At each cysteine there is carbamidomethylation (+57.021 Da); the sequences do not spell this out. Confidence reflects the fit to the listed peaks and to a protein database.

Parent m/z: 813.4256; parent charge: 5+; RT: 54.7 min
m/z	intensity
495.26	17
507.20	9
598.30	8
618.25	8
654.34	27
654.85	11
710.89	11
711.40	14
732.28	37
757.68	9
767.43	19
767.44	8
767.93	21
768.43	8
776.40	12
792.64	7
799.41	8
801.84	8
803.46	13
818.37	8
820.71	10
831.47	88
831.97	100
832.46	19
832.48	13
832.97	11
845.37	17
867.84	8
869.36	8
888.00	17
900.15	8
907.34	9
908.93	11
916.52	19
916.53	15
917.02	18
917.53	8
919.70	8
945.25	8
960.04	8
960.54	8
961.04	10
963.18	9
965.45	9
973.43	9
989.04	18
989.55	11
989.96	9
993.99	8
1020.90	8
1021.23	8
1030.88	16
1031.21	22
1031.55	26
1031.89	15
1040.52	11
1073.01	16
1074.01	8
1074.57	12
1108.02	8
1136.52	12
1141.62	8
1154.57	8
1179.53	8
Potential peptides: {"LADNCTGLQGFLAFHAVGGGTGSGLGALLLERLSVDYGKK": 0.90}
Monoisotopic mass: 4062.0997 Da; Mass error: -2.0 ppm; Share of listed intensity explained: 23%; Backbone bonds with an ion: 9 of 39; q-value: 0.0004; Source protein: Tubulin alpha chain (Q9AQX2); Order not shown by the fragments: L1-G7, G10-G19, T21-G22, S23-L25, G26-A27, L28-D36, Y37-K40
Annotated peaks:
495.26	17	y4
507.20	9	none
598.30	8	none
618.25	8	none
654.34	27	none
654.85	11	none
710.89	11	none
711.40	14	none
732.28	37	b7
757.68	9	none
767.43	19	none
767.44	8	y13^2+
767.93	21	none
768.43	8	none
776.40	12	none
792.64	7	none
799.41	8	none
801.84	8	none
803.46	13	none
818.37	8	none
820.71	10	none
831.47	88	none
831.97	100	y15^2+
832.46	19	none
832.48	13	none
832.97	11	none
845.37	17	b8
867.84	8	none
869.36	8	none
888.00	17	none
900.15	8	none
907.34	9	none
908.93	11	none
916.52	19	none
916.53	15	none
917.02	18	none
917.53	8	none
919.70	8	none
945.25	8	none
960.04	8	none
960.54	8	none
961.04	10	none
963.18	9	none
965.45	9	b19^2+
973.43	9	b9
989.04	18	none
989.55	11	none
989.96	9	none
993.99	8	b20^2+
1020.90	8	none
1021.23	8	none
1030.88	16	none
1031.21	22	none
1031.55	26	none
1031.89	15	none
1040.52	11	none
1073.01	16	b22^2+
1074.01	8	none
1074.57	12	none
1108.02	8	none
1136.52	12	none
1141.62	8	none
1154.57	8	none
1179.53	8	none

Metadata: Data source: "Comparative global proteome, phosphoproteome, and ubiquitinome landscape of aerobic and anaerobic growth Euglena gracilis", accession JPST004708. Sample species: Euglena gracilis. Sample details: strain: NIES-48; material: cells; treatment: aerobic; medium: nitrogen-free modified Cramer-Myers medium pH 3.5; extract: K-epsilon-GG ubiquitin remnant peptide enrichment; method: timsTOF HT, 60 min gradient, DDA. Cleavage enzyme: trypsin. Fragment masses are of low resolution, good to about 0.5 m/z.